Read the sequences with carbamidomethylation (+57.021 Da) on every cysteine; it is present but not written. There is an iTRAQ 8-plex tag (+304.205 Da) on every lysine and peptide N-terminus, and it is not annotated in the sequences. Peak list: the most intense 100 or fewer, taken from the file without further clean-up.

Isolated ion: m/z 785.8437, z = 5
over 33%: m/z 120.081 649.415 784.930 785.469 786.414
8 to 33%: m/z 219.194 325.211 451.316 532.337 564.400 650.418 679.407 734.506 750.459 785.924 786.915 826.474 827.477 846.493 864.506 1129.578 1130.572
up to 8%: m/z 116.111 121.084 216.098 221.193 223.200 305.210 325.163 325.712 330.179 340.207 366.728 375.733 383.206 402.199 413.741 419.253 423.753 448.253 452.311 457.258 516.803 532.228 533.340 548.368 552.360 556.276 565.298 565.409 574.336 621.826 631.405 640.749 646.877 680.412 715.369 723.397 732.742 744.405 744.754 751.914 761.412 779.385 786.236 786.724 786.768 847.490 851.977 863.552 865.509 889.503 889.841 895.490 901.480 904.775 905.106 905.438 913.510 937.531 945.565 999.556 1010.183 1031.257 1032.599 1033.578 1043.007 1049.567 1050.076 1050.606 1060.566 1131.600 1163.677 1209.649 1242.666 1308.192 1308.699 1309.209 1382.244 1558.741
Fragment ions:
451.316: y1 +K
552.360: y2 +T
649.415: y3 +P
325.211: y3++
750.459: y4 +T
375.733: y4++
864.506: y5 +N
1050.606: y7 +SV
1163.677: y8 +I
419.253: b1 +N
532.337: b2 +L
679.407: b3 +F
826.474: b4 +F
913.510: b5 +S
1129.578: b7 +TD
1242.666: b8 +I
1308.192: b18++
631.405: y3-H2O
366.728: y4-H2O++
846.493: y5-H2O
423.753: y5-H2O++
945.565: y6-H2O
1032.599: y7-H2O
1033.578: y7-NH3
516.803: y7-H2O++
646.877: y9-H2O++
895.490: b5-H2O
216.098: internal NT
402.199: internal SVNT
305.210: intact tag
116.111: tag reporter
325.712: y3++ isotope
533.340: b2 isotope
650.418: y3 isotope
680.412: b3 isotope
827.477: b4 isotope
847.490: y5-H2O isotope
865.509: y5 isotope
1130.572: b7 isotope
1308.699: b18++ isotope
1309.209: b18++ 2nd isotope
Rank 1: NLFFSTDIDAEIQKADVVFISVNTPTK [secure]
PTMs: only the fixed ones; Error: +4.3 ppm; Explained intensity: 43%; Bonds covered: 15 of 26; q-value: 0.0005; Protein match: UDP-glucose 6-dehydrogenase (PTTT1_LOCUS43523, A0A8J9SGH1); Residues whose order the peaks leave open: T6-D7, D9-V18, S21-V22

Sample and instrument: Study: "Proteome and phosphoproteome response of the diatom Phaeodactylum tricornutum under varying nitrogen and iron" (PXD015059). Organism of origin: Phaeodactylum tricornutum. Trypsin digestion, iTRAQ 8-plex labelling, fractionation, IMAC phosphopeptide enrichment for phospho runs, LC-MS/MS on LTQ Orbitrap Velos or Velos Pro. Recorded for this sample: material: cells. Proteolysis was carried out with trypsin. The instrument in this experiment was LTQ Orbitrap Velos.